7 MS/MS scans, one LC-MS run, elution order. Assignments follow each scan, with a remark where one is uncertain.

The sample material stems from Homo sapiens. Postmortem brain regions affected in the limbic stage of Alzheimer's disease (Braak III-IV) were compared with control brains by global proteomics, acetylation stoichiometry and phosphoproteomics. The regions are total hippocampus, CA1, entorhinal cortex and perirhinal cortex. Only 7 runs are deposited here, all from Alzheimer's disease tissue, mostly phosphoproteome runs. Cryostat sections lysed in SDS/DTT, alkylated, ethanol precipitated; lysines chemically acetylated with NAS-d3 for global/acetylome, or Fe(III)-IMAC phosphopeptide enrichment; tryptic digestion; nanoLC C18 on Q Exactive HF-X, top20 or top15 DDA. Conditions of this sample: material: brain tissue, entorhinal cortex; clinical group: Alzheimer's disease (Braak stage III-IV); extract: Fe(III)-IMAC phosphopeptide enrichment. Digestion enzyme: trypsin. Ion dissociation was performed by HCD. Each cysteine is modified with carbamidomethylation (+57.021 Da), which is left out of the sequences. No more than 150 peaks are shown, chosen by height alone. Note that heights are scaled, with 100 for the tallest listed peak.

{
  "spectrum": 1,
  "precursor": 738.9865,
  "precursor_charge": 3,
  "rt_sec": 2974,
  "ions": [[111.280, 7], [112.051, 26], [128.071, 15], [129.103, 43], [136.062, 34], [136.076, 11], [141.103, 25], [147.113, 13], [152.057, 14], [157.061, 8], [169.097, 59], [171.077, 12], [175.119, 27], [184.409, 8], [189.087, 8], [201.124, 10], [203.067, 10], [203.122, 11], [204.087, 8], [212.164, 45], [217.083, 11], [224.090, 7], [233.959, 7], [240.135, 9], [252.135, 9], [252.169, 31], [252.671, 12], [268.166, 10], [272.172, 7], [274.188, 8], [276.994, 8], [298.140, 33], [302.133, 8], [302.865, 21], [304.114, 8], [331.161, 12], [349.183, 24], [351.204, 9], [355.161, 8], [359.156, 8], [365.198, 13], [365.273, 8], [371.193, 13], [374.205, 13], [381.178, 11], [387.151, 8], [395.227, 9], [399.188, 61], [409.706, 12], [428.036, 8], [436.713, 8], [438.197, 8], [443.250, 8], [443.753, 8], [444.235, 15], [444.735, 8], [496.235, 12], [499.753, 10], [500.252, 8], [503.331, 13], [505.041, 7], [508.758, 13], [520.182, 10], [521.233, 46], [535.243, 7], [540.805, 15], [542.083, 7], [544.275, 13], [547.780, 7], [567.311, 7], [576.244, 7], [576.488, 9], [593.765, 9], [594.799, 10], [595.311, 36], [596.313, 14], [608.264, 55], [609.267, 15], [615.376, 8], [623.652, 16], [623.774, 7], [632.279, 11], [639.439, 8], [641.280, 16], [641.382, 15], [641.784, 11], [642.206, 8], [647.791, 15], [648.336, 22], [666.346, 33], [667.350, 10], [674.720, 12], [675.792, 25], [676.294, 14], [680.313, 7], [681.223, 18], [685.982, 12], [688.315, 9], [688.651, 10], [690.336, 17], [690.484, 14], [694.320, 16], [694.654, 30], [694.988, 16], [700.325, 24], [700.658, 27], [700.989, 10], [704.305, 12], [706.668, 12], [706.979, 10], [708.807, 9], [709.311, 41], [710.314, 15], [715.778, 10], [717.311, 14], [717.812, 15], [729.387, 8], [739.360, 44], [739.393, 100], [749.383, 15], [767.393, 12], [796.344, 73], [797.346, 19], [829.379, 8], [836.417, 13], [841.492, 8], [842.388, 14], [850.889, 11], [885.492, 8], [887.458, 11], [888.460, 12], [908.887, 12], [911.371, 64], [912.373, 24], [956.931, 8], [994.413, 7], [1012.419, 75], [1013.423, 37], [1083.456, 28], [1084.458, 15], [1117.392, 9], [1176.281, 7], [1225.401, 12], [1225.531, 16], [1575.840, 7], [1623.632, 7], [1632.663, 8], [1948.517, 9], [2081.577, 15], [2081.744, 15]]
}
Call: PAETPVATS(+79.97)PTATDSTSGDSSR
Probability: 0.95
Modifications: phosphorylation on S9
Calculated monoisotopic mass: 2213.9325 Da
Species: Homo sapiens
Order not shown by the fragments: P1-A2, P5-V6, P10-T11, G18-D19
Peak annotations: 175.12 [y1+]; 349.18 [y3+]; 521.23 [y5+]; 608.26 [y6+]; 709.31 [y7+]; 355.16 [y7++]; 796.34 [y8+]; 911.37 [y9+]; 1012.42 [y10+]; 1083.46 [y11+]; 641.28 [y13++]; 908.89 [y18++]; 169.10 [b2+]; 298.14 [b3+]; 399.19 [b4+]; 595.31 [b6+]; 666.35 [b7+]; 767.39 [b8+]; 994.41 [y10-H2O+]; 632.28 [y13-H2O++]; 675.79 [y14-H3PO4++]; 715.78 [y14-H2O++]; 381.18 [b4-H2O+]; 648.34 [b7-H2O+]; 749.38 [b8-H2O+]; 836.42 [b9-H3PO4+]; 141.10 [a2+]; 371.19 [a4+]; 567.31 [a6+]; 171.08 [internal ST-H2O]; 189.09 [internal ST]; 203.07 [internal DS]; 217.08 [internal TD]; 268.17 [internal PVA]; 302.13 [internal AET]; 304.11 [internal TDS]; 596.31 [b6+ 13C]; 609.27 [y6+ 13C]; 641.78 [y13++ 13C]; 667.35 [b7+ 13C]; 676.29 [y14-H3PO4++ 13C]; 710.31 [y7+ 13C]; 797.35 [y8+ 13C]; 912.37 [y9+ 13C]; 1013.42 [y10+ 13C]; 1084.46 [y11+ 13C]

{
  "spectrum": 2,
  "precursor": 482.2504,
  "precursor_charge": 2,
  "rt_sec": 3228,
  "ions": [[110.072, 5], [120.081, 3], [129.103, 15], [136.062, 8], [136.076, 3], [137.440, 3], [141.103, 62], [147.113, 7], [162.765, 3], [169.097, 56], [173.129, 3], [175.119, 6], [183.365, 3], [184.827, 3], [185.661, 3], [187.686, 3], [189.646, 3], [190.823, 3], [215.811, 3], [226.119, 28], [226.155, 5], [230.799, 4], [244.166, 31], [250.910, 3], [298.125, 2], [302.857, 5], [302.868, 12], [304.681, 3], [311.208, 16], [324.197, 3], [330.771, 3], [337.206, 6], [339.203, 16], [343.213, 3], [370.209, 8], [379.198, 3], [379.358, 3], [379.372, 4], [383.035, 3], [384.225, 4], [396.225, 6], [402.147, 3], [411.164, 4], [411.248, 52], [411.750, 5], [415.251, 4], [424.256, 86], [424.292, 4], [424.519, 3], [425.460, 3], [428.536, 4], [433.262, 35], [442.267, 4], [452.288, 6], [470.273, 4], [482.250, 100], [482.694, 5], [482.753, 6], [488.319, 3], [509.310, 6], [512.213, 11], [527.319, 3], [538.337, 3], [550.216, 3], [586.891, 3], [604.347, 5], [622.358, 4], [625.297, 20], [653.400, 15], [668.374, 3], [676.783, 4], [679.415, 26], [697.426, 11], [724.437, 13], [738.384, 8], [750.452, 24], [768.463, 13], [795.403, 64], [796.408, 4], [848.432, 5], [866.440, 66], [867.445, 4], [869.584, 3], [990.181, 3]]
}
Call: PAGLLTS(+79.97)PK
Probability: 0.98
Modifications: phosphorylation on S7
Calculated monoisotopic mass: 962.4838 Da
Species: Homo sapiens
Order not shown by the fragments: none
Peak annotations: 147.11 [y1+]; 244.17 [y2+]; 411.16 [y3+]; 512.21 [y4+]; 625.30 [y5+]; 738.38 [y6+]; 795.40 [y7+]; 866.44 [y8+]; 169.10 [b2+]; 226.12 [b3+]; 339.20 [b4+]; 452.29 [b5+]; 129.10 [y1-H2O+]; 226.16 [y2-H2O+]; 527.32 [y5-H3PO4+]; 697.43 [y7-H3PO4+]; 768.46 [y8-H3PO4+]; 848.43 [y8-H2O+]; 622.36 [b7-H3PO4+]; 141.10 [a2+]; 311.21 [a4+]; 424.29 [a5+]; 433.26 [precursor-H3PO4++]; 482.25 [precursor++]; 482.75 [precursor++ 13C]; 796.41 [y7+ 13C]; 867.45 [y8+ 13C]

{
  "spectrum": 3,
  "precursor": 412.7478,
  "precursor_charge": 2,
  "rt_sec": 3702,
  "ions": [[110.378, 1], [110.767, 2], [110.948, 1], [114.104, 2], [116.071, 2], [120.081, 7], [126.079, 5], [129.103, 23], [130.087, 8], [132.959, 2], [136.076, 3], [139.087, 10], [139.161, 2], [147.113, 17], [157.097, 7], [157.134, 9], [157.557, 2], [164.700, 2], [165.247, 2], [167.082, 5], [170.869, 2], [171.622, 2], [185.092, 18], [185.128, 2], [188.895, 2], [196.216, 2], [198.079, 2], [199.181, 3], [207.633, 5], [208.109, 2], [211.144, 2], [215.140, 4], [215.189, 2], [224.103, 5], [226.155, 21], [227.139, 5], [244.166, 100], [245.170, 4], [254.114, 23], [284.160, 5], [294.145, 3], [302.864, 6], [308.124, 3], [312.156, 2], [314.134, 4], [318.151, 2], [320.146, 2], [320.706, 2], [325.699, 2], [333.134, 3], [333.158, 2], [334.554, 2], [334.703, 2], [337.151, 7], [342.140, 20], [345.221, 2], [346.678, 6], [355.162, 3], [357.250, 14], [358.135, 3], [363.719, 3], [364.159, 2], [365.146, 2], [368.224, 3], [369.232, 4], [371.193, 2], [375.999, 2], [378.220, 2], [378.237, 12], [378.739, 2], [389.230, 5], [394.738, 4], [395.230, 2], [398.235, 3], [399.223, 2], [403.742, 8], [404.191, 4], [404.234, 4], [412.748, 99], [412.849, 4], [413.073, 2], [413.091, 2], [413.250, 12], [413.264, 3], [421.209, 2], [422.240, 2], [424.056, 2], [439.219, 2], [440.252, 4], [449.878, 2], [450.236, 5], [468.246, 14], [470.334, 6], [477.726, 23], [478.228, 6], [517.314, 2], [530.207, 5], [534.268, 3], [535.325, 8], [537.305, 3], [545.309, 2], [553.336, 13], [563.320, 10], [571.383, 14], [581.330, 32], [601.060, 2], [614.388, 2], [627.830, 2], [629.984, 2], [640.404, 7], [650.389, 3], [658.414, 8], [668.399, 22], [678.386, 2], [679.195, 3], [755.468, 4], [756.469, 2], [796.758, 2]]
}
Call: S(-18.01)PSTLLPK
Probability: 0.90
Modifications: dehydration on S1
Calculated monoisotopic mass: 823.4804 Da
Species: Homo sapiens
Order not shown by the fragments: none
Peak annotations: 147.11 [y1+]; 244.17 [y2+]; 357.25 [y3+]; 470.33 [y4+]; 571.38 [y5+]; 658.41 [y6+]; 755.47 [y7+]; 378.24 [y7++]; 167.08 [b2+]; 254.11 [b3+]; 355.16 [b4+]; 468.25 [b5+]; 581.33 [b6+]; 678.39 [b7+]; 129.10 [y1-H2O+]; 130.09 [y1-NH3+]; 226.16 [y2-H2O+]; 227.14 [y2-NH3+]; 640.40 [y6-H2O+]; 320.71 [y6-H2O++]; 369.23 [y7-H2O++]; 337.15 [b4-H2O+]; 450.24 [b5-H2O+]; 563.32 [b6-H2O+]; 139.09 [a2+]; 440.25 [a5+]; 553.34 [a6+]; 650.39 [a7+]; 403.74 [precursor-H2O++]; 404.23 [precursor-NH3++]; 412.75 [precursor++]; 157.10 [internal PS-CO]; 185.09 [internal PS]; 211.14 [internal LP]; 215.14 [internal TL]; 399.22 [internal PSTL]; 245.17 [y2+ 13C]; 378.74 [y7++ 13C]; 756.47 [y7+ 13C]

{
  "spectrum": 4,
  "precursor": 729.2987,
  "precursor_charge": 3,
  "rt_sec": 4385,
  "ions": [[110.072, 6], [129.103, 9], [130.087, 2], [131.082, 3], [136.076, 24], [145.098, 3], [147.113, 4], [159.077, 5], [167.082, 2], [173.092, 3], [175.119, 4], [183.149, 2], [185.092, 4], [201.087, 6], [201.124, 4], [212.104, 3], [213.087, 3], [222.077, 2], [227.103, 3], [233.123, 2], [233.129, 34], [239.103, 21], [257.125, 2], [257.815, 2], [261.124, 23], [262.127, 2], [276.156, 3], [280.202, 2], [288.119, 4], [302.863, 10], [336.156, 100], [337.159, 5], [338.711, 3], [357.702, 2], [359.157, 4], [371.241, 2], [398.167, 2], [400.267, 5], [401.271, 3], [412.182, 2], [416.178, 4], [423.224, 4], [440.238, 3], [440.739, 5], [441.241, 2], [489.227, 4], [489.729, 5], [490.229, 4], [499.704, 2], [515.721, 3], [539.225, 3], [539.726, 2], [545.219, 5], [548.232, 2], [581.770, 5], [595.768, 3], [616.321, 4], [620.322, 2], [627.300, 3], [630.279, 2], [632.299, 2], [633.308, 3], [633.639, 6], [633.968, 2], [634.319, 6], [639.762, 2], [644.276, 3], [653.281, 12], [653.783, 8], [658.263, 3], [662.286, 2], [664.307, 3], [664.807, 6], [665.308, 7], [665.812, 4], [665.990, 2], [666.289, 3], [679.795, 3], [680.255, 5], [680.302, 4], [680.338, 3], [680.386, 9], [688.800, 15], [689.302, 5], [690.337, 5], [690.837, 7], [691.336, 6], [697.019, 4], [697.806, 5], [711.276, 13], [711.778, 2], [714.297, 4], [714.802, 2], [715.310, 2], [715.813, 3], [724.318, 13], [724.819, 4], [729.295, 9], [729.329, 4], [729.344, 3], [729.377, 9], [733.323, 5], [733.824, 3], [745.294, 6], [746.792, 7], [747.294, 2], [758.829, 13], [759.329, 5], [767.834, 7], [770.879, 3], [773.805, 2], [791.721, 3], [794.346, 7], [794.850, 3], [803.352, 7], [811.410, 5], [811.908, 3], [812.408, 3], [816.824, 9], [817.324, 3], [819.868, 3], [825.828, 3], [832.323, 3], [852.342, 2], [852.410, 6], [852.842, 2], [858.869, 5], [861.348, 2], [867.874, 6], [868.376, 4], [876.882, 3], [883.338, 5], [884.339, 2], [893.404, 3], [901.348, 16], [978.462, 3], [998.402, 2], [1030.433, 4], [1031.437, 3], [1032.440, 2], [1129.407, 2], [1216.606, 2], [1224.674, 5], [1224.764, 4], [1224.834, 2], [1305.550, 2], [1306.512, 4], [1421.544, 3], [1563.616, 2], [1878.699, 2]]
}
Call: TATCHSSSS(+79.97)PPIDAASAEPYG
Probability: 0.98
Modifications: phosphorylation on S9
Calculated monoisotopic mass: 2184.8671 Da
Species: Homo sapiens
Order not shown by the fragments: T1-A2, T3-S6, S9-I12, Y20-G21
Peak annotations: 239.10 [y2+]; 336.16 [y3+]; 173.09 [b2+]; 658.26 [b6+]; 745.29 [b7+]; 832.32 [b8+]; 1306.51 [b12+]; 1421.54 [b13+]; 711.28 [b13++]; 746.79 [b14++]; 1563.62 [b15+]; 825.83 [b16++]; 861.35 [b17++]; 901.35 [b9-H3PO4+]; 998.40 [b10-H3PO4+]; 499.70 [b10-H3PO4++]; 548.23 [b11-H3PO4++]; 662.29 [b13-H3PO4++]; 697.81 [b14-H3PO4++]; 733.32 [b15-H3PO4++]; 816.82 [b16-H2O++]; 852.34 [b17-H2O++]; 876.88 [b18-H3PO4++]; 145.10 [a2+]; 729.30 [precursor+++]; 288.12 [internal SAE]; 359.16 [internal ASAE]; 423.22 [internal PPID]; 110.07 [immonium H]; 136.08 [immonium Y]; 337.16 [y3+ 13C]; 711.78 [b13++ 13C]; 733.82 [b15-H3PO4++ 13C]; 747.29 [b14++ 13C]; 817.32 [b16-H2O++ 13C]; 852.84 [b17-H2O++ 13C]

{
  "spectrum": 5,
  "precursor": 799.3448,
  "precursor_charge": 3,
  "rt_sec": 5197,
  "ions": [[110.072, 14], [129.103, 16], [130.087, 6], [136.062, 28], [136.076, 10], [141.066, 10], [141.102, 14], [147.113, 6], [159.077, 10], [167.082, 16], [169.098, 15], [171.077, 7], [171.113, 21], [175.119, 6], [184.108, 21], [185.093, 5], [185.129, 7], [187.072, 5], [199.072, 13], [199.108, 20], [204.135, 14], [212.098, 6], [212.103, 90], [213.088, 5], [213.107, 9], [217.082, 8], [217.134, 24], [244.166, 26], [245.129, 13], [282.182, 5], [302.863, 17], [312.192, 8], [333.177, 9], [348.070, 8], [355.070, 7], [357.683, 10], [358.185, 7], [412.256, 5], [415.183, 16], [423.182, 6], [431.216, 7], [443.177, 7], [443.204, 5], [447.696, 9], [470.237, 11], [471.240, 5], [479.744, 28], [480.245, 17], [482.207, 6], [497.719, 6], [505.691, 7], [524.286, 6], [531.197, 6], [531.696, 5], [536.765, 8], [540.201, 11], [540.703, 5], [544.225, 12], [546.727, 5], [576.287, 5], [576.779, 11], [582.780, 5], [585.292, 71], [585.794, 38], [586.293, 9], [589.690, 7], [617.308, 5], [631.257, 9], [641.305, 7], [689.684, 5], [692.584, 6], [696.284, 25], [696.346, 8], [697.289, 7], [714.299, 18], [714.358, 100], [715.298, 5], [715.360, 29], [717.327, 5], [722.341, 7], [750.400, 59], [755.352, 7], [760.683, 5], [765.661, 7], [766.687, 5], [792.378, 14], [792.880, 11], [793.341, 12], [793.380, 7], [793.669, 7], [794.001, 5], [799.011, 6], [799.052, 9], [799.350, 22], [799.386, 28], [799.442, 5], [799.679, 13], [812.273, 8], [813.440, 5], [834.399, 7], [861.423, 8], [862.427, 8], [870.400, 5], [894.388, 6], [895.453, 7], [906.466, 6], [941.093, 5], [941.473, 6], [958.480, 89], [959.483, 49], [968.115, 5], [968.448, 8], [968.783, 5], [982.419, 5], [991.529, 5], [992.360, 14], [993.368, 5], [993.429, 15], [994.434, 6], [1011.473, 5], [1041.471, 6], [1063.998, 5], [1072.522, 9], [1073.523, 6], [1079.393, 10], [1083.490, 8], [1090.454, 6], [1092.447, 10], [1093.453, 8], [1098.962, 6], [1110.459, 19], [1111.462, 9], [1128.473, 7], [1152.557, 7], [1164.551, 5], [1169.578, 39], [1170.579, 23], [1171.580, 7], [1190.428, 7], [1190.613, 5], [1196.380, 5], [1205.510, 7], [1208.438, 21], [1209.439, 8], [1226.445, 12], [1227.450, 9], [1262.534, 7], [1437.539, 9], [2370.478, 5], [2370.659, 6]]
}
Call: TPTDEST(+79.97)PTSEPNPFPFHEGK with an M+1 precursor
Probability: 0.85
Next best: TPTDES(+79.97)TPTSEPNPFPFHEGK with an M+1 precursor, probability 0.10
Modifications: phosphorylation on T7
Calculated monoisotopic mass: 2394.0053 Da
Species: Homo sapiens
Order not shown by the fragments: T1-P2, T3-D4, P8-E11
Peak annotations, assuming the first: 147.11 [y1+]; 204.14 [y2+]; 333.18 [y3+]; 470.24 [y4+]; 617.31 [y5+]; 714.36 [y6+]; 357.68 [y6++]; 861.42 [y7+]; 431.22 [y7++]; 958.48 [y8+]; 479.74 [y8++]; 1072.52 [y9+]; 536.77 [y9++]; 1169.58 [y10+]; 585.29 [y10++]; 792.38 [y14++]; 1098.96 [y19++]; 199.11 [b2+]; 415.18 [b4+]; 544.23 [b5+]; 631.26 [b6+]; 812.27 [b7+]; 1226.45 [b11+]; 1437.54 [b13+]; 129.10 [y1-H2O+]; 130.09 [y1-NH3+]; 696.35 [y6-H2O+]; 1152.56 [y10-NH3+]; 576.29 [y10-H2O++]; 576.78 [y10-NH3++]; 641.31 [y11-NH3++]; 982.42 [y17-NH3++]; 1090.45 [y19-NH3++]; 714.30 [b7-H3PO4+]; 992.36 [b9-H2O+]; 1079.39 [b10-H2O+]; 1128.47 [b11-H3PO4+]; 1208.44 [b11-H2O+]; 171.11 [a2+]; 793.34 [precursor-NH3+++]; 799.01 [precursor+++]; 159.08 [internal EG-CO]; 184.11 [internal PN-CO]; 187.07 [internal EG]; 199.07 [internal TD-H2O]; 212.10 [internal PN]; 217.08 [internal TD]; 217.13 [internal PF-CO]; 245.13 [internal PF]; 443.18 [internal PTDE]; 755.35 [internal PFPFHE]; 110.07 [immonium H]; 213.11 [internal PN 13C]; 358.19 [y6++ 13C]; 471.24 [y4+ 13C]; 480.25 [y8++ 13C]; 585.79 [y10++ 13C]; 586.29 [y10++ 13C2]; 715.30 [b7-H3PO4+ 13C]; 715.36 [y6+ 13C]; 792.88 [y14++ 13C]; 793.38 [y14++ 13C2]; 793.67 [precursor-NH3+++ 13C]; 794.00 [precursor-NH3+++ 13C2]; 799.35 [precursor+++ 13C]; 799.68 [precursor+++ 13C2]; 862.43 [y7+ 13C]; 959.48 [y8+ 13C]; 993.37 [b9-H2O+ 13C]; 1073.52 [y9+ 13C]; 1170.58 [y10+ 13C]; 1171.58 [y10+ 13C2]; 1209.44 [b11-H2O+ 13C]; 1227.45 [b11+ 13C]

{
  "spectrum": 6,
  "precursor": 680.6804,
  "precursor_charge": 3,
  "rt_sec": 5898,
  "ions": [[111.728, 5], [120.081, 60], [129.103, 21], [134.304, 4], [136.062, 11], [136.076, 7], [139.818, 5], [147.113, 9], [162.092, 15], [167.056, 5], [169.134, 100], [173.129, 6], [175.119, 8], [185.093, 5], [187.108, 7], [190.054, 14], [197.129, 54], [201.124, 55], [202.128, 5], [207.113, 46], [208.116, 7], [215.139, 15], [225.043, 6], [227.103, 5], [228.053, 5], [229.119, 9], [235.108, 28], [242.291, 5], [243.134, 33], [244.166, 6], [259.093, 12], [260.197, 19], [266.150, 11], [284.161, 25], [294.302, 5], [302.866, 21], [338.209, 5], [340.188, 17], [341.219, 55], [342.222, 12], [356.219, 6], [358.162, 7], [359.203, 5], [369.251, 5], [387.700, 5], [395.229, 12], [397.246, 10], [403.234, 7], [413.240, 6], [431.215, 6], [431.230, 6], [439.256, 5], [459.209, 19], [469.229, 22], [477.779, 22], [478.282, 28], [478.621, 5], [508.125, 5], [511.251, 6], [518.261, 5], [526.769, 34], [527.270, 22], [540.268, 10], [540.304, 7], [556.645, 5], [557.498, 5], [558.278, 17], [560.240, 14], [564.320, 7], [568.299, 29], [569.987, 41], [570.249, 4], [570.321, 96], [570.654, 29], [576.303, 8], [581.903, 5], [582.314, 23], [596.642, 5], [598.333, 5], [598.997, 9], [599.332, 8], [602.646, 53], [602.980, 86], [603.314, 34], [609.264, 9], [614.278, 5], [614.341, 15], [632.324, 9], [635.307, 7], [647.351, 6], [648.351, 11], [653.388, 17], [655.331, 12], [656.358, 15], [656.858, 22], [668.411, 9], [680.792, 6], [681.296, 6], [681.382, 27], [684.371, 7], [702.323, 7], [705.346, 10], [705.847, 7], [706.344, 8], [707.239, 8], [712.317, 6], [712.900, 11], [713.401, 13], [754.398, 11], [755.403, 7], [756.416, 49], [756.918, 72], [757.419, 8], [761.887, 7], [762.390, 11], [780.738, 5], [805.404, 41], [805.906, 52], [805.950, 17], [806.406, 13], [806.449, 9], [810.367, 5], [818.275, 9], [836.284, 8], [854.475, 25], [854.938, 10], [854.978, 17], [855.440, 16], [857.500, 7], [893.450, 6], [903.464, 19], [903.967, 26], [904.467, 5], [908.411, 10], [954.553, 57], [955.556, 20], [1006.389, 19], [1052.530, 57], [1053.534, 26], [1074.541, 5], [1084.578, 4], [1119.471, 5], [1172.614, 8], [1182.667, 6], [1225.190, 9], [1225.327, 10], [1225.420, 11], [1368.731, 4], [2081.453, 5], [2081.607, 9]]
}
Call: FSPVSIEEVPPRPPS(+79.97)PPK
Probability: 0.99
Modifications: phosphorylation on S15
Calculated monoisotopic mass: 2039.0129 Da
Species: Homo sapiens
Order not shown by the fragments: F1-S2, P10-R12, P13-S15
Peak annotations: 147.11 [y1+]; 244.17 [y2+]; 341.22 [y3+]; 702.32 [y6+]; 1052.53 [y9+]; 526.77 [y9++]; 576.30 [y10++]; 705.35 [y12++]; 761.89 [y13++]; 805.40 [y14++]; 854.94 [y15++]; 903.46 [y16++]; 602.65 [y16+++]; 235.11 [b2+]; 431.23 [b4+]; 518.26 [b5+]; 129.10 [y1-H2O+]; 857.50 [y8-H3PO4+]; 954.55 [y9-H3PO4+]; 477.78 [y9-H3PO4++]; 1182.67 [y11-H3PO4+]; 656.36 [y12-H3PO4++]; 712.90 [y13-H3PO4++]; 756.42 [y14-H3PO4++]; 805.95 [y15-H3PO4++]; 854.48 [y16-H3PO4++]; 207.11 [a2+]; 403.23 [a4+]; 266.15 [internal SPV-H2O]; 284.16 [internal SPV]; 358.16 [internal EEV]; 397.25 [internal PVSI]; 459.21 [internal SIEE]; 655.33 [internal PVSIEE]; 712.32 [internal PPRPPS(+79.97)]; 120.08 [immonium F]; 208.12 [a2+ 13C]; 342.22 [y3+ 13C]; 527.27 [y9++ 13C]; 602.98 [y16+++ 13C]; 603.31 [y16+++ 13C2]; 656.86 [y12-H3PO4++ 13C]; 705.85 [y12++ 13C]; 706.34 [y12++ 13C2]; 713.40 [y13-H3PO4++ 13C]; 756.92 [y14-H3PO4++ 13C]; 757.42 [y14-H3PO4++ 13C2]; 762.39 [y13++ 13C]; 805.91 [y14++ 13C]; 806.41 [y14++ 13C2]; 806.45 [y15-H3PO4++ 13C]; 854.98 [y16-H3PO4++ 13C]; 855.44 [y15++ 13C]; 903.97 [y16++ 13C]; 904.47 [y16++ 13C2]; 955.56 [y9-H3PO4+ 13C]; 1053.53 [y9+ 13C]

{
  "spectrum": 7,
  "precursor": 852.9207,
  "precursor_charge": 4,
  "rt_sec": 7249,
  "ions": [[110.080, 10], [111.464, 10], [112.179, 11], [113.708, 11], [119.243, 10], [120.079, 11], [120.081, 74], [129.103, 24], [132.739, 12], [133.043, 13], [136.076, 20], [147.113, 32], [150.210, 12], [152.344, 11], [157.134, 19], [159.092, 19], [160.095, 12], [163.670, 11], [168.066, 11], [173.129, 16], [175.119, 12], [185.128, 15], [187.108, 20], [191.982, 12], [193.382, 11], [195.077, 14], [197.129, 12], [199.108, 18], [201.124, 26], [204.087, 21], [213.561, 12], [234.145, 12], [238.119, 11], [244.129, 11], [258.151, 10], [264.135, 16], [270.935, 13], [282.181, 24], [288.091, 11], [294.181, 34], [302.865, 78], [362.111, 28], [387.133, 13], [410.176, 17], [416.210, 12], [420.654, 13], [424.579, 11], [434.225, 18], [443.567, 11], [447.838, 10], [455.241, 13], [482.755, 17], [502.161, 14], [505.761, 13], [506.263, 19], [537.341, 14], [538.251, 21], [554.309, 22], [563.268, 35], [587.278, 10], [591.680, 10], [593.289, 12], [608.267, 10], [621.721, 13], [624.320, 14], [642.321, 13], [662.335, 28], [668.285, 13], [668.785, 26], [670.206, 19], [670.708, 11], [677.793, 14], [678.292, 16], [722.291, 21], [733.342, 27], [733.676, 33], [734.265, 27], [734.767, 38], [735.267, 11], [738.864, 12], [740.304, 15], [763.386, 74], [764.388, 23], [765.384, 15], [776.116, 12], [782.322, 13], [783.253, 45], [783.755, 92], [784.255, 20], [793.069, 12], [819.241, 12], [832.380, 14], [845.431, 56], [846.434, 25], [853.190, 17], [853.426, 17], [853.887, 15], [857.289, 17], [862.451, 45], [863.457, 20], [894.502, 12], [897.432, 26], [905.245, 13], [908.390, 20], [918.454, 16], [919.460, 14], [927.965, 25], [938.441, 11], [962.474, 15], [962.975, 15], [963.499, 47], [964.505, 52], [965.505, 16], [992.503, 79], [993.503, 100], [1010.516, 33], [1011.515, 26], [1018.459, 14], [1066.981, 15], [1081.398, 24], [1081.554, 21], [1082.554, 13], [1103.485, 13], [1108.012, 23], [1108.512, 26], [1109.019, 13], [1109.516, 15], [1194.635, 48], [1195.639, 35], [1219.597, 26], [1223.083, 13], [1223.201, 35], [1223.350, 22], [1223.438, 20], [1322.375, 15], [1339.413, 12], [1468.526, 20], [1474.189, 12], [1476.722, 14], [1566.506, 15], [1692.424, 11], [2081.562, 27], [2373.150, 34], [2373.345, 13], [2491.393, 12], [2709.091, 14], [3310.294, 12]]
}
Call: ALPLAAEETANLPPSPPPS(+79.97)PASEQTVTVEEASK
Probability: 0.55
Next best: ALPLAAEETANLPPSPPPSPAS(+79.97)EQTVTVEEASK, probability 0.15; ALPLAAEETANLPPS(+79.97)PPPSPASEQTVTVEEASK, probability 0.15
Species: Homo sapiens
Peak annotations, assuming the first: 147.11 [y1+]; 234.15 [y2+]; 434.23 [y4+]; 563.27 [y5+]; 662.34 [y6+]; 763.39 [y7+]; 862.45 [y8+]; 963.50 [y9+]; 1108.01 [y21++]; 185.13 [b2+]; 282.18 [b3+]; 537.34 [b6+]; 1081.55 [b11+]; 1194.64 [b12+]; 129.10 [y1-H2O+]; 416.21 [y4-H2O+]; 845.43 [y8-NH3+]; 918.45 [y18-H3PO4++]; 157.13 [a2+]; 362.11 [internal PPS(+79.97)]; 764.39 [y7+ 13C]; 846.43 [y8-NH3+ 13C]; 863.46 [y8+ 13C]; 964.51 [y9+ 13C]; 965.51 [y9+ 13C2]; 1082.55 [b11+ 13C]; 1108.51 [y21++ 13C]; 1109.02 [y21++ 13C2]; 1109.52 [y21++ 13C3]; 1195.64 [b12+ 13C]